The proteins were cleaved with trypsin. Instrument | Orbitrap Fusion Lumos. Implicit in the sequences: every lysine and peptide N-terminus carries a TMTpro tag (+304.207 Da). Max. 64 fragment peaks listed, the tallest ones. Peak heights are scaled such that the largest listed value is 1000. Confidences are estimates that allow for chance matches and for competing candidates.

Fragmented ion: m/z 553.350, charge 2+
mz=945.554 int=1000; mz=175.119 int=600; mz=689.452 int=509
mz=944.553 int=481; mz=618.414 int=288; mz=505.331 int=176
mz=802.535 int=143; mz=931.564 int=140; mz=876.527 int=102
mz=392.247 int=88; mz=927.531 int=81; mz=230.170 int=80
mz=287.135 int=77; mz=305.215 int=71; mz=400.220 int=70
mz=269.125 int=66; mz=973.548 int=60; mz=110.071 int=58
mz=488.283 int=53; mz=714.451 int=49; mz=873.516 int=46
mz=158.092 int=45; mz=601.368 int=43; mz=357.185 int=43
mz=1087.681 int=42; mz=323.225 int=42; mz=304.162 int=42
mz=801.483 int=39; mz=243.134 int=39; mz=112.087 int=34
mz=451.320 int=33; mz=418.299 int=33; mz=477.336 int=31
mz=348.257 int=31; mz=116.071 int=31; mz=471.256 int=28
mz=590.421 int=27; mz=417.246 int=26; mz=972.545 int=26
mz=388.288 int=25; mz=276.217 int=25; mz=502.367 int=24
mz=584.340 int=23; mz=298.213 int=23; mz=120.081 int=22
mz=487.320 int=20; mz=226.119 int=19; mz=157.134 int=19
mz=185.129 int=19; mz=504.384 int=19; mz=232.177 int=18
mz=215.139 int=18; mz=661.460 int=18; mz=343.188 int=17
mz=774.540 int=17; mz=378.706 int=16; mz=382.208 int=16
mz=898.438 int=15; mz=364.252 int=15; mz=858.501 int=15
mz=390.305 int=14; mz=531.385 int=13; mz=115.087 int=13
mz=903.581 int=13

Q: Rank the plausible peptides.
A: SILALER
Posterior probability: 99%

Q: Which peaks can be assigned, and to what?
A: 175.119 [y1+ +R], 304.162 [y2+ +E], 417.246 [y3+ +L], 488.283 [y4+ +A], 601.368 [y5+ +L], 714.451 [y6+ +I], 392.247 [b1+ +S], 505.331 [b2+ +I], 618.414 [b3+ +L], 689.452 [b4+ +A], 802.535 [b5+ +L], 158.092 [y1-NH3+], 287.135 [y2-NH3+], 400.220 [y3-NH3+], 471.256 [y4-NH3+], 584.340 [y5-NH3+], 487.320 [b2-H2O+], 364.252 [a1+], 477.336 [a2+], 590.421 [a3+], 661.460 [a4+], 774.540 [a5+], 157.134 [internal-LA-CO], 185.129 [internal-LA], 215.139 [internal-LE-CO], 243.134 [internal-LE], 298.213 [internal-ILA], 112.087 [R-NH3 immonium], 305.215 [intact tag]

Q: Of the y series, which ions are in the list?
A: y1, y2, y3, y4, y5 and y6.